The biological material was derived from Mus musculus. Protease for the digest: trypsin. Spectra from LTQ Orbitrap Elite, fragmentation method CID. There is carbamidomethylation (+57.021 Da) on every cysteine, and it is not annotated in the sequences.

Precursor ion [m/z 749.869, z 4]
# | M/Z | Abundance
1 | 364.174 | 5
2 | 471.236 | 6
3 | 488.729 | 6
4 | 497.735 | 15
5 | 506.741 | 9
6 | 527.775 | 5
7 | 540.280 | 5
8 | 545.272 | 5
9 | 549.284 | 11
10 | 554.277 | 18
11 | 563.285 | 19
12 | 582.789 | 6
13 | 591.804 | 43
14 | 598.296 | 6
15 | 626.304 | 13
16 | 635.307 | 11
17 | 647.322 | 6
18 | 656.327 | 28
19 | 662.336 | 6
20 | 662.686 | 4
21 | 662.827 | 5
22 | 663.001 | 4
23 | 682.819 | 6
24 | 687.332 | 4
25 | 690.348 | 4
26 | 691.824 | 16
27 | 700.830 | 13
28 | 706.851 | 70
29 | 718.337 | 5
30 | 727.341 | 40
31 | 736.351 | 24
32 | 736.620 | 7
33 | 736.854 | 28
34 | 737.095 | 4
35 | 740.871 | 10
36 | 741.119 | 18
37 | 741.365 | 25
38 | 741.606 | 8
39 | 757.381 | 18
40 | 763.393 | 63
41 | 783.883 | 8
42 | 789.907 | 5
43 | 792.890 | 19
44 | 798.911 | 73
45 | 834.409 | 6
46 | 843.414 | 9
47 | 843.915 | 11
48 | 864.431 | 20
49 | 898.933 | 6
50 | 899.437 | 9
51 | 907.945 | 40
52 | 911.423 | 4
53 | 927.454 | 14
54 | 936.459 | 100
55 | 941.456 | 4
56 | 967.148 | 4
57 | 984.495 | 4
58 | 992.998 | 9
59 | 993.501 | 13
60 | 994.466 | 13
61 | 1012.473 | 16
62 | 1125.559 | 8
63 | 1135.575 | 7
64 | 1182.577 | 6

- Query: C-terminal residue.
  R, that is, arginine.

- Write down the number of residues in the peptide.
  A total of 27 residues.

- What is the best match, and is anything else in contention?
  PSIYHEPSTIGSMALTEGALCQHDLIR - secure

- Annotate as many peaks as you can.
  b6²⁺ (364.174), y7²⁺ (471.236), b9-H2O²⁺ (497.735), b9²⁺ (506.741), y8²⁺ (527.775), b10-H2O²⁺ (554.277), b10²⁺ (563.285), b11-H2O²⁺ (582.789), b5 (598.296), b12-H2O²⁺ (626.304), b12²⁺ (635.307), y11-H2O²⁺ (647.322), y11²⁺ (656.327), y18³⁺ (662.336), b13-H2O²⁺ (691.824), b13²⁺ (700.830), y12²⁺ (706.851), b6 (727.341), b14²⁺ (736.351), b14²⁺+i (736.854), y21³⁺ (757.381), y13²⁺ (763.393), b15-H2O²⁺ (783.883), y14-H2O²⁺ (789.907), b15²⁺ (792.890), y14²⁺ (798.911), b16-H2O²⁺ (834.409), b16²⁺ (843.414), b16²⁺+i (843.915), y15²⁺ (864.431), b17-H2O²⁺ (898.933), y16-NH3²⁺ (899.437), b8 (911.423), y7 (941.456), y26³⁺ (967.148), y18-NH3²⁺ (984.495), y18²⁺ (992.998), y18²⁺+i (993.501), b9-H2O (994.466), b9 (1012.473), b10 (1125.559), y21²⁺ (1135.575), b11 (1182.577)

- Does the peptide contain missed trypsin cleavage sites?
  None were missed.

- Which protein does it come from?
  Hyccin 2 (Hycc2, Q8C729), residues 133 to 159.

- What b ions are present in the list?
  b5, b6, b8, b9, b10, b11, b12, b13, b14, b15 and b16.